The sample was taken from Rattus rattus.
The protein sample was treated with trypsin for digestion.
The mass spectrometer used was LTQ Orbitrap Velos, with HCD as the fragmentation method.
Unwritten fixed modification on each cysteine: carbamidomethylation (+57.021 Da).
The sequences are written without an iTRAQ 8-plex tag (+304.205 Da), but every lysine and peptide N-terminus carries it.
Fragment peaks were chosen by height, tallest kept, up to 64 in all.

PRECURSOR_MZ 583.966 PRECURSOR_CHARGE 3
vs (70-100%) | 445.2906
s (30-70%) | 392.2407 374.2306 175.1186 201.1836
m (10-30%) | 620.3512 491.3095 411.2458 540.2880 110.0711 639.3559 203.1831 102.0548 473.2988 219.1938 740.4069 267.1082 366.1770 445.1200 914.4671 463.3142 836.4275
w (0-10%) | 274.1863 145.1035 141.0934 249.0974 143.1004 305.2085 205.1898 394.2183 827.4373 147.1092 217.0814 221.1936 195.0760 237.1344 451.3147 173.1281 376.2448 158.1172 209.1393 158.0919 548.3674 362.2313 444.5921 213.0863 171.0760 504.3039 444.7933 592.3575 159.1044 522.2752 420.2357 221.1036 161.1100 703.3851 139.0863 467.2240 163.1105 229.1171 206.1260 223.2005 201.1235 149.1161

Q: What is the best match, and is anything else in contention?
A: SVETDSSTVEHVR - very strong

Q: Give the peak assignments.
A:
102.05: imm. E
110.07: imm. H
158.09: y1-17
173.13: int(TV-28)
175.12: y1
201.12: int(TV)
206.13: y3(2+)
209.14: int(HV-28)
217.08: int(TD)
229.12: int(VE)
237.13: int(HV)
249.10: int(EH-18)
267.11: int(EH)
274.19: y2
305.21: cleaved tag
366.18: int(VEH)
392.24: b1
394.22: y3-17
411.25: y3
463.31: a2
467.22: int(TVEH)
473.30: b2-18
491.31: b2
522.28: y4-18
540.29: y4
592.36: a3
620.35: b3
639.36: y5
703.39: b4-18
740.41: y6
827.44: y7
836.43: b5
914.47: y8

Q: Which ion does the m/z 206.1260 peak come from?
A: The m/z 206.1260 peak is y3(2+), meaning the last 3 residues (HVR), charge 2+.

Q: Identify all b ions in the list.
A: b1, b2, b3 and b5.